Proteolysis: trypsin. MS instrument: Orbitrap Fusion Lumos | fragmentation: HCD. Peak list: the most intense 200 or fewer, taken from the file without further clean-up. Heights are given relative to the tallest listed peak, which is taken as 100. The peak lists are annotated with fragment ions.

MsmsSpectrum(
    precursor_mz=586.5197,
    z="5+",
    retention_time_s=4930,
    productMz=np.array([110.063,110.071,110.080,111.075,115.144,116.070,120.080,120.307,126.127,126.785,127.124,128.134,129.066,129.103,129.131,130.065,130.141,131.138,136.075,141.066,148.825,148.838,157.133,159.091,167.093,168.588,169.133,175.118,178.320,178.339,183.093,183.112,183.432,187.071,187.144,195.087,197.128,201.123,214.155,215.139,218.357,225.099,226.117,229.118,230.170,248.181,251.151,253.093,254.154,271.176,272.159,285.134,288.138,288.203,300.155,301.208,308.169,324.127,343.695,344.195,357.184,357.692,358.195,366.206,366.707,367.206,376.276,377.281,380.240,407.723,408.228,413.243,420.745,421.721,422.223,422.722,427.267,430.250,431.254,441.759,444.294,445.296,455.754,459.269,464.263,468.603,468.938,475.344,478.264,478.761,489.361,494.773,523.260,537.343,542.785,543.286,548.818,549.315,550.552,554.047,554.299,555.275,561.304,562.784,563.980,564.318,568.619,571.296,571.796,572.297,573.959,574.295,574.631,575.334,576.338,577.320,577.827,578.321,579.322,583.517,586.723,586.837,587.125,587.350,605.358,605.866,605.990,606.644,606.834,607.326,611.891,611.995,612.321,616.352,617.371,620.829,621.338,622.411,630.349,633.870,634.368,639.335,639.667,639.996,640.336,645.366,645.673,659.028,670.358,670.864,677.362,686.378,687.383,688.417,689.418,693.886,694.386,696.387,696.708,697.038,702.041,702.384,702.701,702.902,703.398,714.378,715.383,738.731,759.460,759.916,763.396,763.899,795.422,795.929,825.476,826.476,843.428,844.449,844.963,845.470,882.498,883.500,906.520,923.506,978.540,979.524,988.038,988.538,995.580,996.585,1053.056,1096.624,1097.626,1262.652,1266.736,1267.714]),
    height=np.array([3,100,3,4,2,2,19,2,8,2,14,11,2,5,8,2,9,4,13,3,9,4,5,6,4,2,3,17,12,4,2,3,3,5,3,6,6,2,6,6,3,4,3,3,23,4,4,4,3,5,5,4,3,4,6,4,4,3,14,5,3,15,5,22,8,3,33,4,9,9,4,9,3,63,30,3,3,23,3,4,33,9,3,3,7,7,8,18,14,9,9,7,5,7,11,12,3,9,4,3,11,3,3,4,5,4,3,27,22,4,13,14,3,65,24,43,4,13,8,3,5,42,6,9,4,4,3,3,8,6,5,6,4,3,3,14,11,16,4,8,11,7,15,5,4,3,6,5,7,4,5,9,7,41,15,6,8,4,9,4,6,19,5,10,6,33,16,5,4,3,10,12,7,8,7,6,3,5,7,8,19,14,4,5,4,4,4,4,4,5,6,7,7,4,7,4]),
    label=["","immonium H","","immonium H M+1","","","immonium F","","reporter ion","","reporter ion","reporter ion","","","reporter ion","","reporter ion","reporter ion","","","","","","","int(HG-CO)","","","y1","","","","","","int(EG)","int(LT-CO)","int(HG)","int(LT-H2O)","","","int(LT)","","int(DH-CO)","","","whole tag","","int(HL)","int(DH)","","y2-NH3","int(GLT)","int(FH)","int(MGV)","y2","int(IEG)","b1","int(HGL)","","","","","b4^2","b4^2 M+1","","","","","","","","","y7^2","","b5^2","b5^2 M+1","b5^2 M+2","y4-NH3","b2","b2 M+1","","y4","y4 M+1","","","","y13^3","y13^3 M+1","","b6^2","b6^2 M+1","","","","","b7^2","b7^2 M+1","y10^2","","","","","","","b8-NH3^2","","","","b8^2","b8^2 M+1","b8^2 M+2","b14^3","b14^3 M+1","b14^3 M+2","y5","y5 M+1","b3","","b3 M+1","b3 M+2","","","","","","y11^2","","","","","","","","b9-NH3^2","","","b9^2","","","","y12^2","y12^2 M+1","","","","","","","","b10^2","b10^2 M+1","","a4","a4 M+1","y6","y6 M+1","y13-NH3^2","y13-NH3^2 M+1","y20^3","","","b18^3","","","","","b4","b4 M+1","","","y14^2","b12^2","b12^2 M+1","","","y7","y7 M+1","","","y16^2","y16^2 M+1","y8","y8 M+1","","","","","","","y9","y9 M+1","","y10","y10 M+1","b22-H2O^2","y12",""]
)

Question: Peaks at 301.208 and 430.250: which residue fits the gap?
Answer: A gap of 129.042 fits glutamate (E), residue mass 129.043.

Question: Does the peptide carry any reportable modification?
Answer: Yes, report a TMT 6/10/11-plex tag on the N-terminus.

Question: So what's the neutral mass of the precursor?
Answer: Taking the proton mass 1.00728 off the m/z and then multiplying by 5 gives 2927.562 Da.

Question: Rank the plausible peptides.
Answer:
- [+229.1629]-AEFHQIEGVVADHGLTLGHLMGVLR (very high)

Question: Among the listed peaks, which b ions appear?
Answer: b1, b2, b3, b4, b5, b6, b7, b8, b9, b10, b12, b14 and b18.

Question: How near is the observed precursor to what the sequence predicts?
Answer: The computed m/z is 586.5201; the error is therefore -0.7 ppm.

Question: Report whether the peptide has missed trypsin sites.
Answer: No missed cleavages.